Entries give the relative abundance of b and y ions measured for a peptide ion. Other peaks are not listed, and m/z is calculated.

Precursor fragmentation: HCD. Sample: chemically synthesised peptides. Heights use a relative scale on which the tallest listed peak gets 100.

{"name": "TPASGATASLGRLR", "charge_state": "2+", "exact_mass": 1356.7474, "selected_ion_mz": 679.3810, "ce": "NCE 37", "peak_mz": [175.119, 199.108, 270.145, 485.235, 544.812, 628.857, 701.442, 772.479, 873.526, 1001.585, 1088.617, 1159.654], "h": [58, 53, 24, 8, 20, 100, 12, 10, 20, 25, 31, 19], "annotation": ["y1", "b2", "b3", "b6", "y11++", "y13++", "y6", "y7", "y8", "y10", "y11", "y12"]}

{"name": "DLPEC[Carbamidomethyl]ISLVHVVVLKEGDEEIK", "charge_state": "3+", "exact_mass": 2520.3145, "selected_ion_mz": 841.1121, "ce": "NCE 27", "peak_mz": [147.113, 229.118, 260.197, 518.282, 690.330, 747.912, 797.446, 819.373, 853.988, 897.504, 954.046, 1034.061, 1060.552, 1098.583, 1147.109, 1159.620, 1258.689, 1494.816], "h": [15, 15, 15, 35, 10, 10, 15, 20, 15, 80, 35, 80, 25, 45, 100, 15, 15, 10], "annotation": ["y1", "b2", "y2", "y4", "y6", "y13++", "y14++", "y7", "y15++", "y16++", "y17++", "y18++", "y9", "y19++", "y20++", "y10", "y11", "y13"]}

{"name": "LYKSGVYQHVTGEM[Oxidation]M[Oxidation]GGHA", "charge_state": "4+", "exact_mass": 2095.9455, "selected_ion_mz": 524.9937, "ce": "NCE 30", "peak_mz": [227.114, 244.600, 277.155, 284.135, 318.117, 341.157, 359.522, 405.250, 445.235, 461.673, 488.192, 492.282, 537.261, 538.780, 549.303, 586.273, 588.314, 607.607, 635.228, 638.838, 648.372, 667.349, 725.298, 731.870, 805.388, 811.435, 821.292, 846.859, 922.339, 939.493, 1076.552], "h": [29, 15, 21, 12, 33, 100, 2, 4, 4, 3, 84, 7, 8, 22, 3, 31, 19, 5, 7, 18, 14, 36, 5, 89, 13, 6, 3, 6, 5, 7, 3], "annotation": ["y2", "y5++", "b2", "y3", "y6++", "y4", "b9+++", "b3", "b12+++", "y9++", "y5", "b4", "b14+++", "b9++", "b5", "b15+++", "b10++", "y17+++", "y6", "b11++", "b6", "b12++", "y13++", "b13++", "b14++", "b7", "y8", "y16++", "y9", "b8", "b9"]}

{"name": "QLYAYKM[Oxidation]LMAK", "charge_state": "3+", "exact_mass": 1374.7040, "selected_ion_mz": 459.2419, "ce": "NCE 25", "peak_mz": [147.113, 218.150, 242.150, 305.159, 349.190, 369.206, 405.213, 450.738, 462.274, 476.250, 486.256, 567.788, 609.310, 615.307, 624.330, 639.314, 737.405, 900.468, 971.505], "h": [20, 16, 7, 5, 13, 18, 2, 66, 15, 2, 90, 100, 23, 3, 15, 2, 12, 6, 3], "annotation": ["y1", "y2", "b2", "y5++", "y3", "y6++", "b3", "y7++", "y4", "b4", "y8++", "y9++", "y5", "b10++", "y10++", "b5", "y6", "y7", "y8"]}

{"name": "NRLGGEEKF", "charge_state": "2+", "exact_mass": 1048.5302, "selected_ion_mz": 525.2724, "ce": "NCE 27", "peak_mz": [166.086, 271.151, 294.181, 423.224, 442.733, 627.321, 756.363, 884.458], "h": [11, 5, 16, 11, 11, 42, 100, 16], "annotation": ["y1", "b2", "y2", "y3", "b8++", "b6", "b7", "b8"]}